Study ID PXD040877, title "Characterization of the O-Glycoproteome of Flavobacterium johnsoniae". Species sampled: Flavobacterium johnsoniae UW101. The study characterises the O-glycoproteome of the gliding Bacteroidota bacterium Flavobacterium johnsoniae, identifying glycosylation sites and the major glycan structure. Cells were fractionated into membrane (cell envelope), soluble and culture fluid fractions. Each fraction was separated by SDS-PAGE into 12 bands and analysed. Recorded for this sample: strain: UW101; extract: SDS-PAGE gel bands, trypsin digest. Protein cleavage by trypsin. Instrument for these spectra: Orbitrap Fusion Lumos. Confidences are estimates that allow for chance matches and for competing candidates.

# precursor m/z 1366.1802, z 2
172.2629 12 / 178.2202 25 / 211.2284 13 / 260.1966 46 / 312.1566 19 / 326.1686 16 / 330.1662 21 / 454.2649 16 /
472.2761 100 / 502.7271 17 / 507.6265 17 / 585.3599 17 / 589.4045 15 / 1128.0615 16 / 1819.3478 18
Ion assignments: 260.20 [y2+] | 312.16 [b3-H2O+] | 326.17 [internal IPD] | 330.17 [b3+] | 454.26 [y4-H2O+] | 472.28 [y4+] | 585.36 [y5+]
Candidate peptides:
* VTEVYNNNNGIDNNSLGQSIIPDLK, 60%
* anything else, 40%
Precursor neutral mass: 2730.346 Da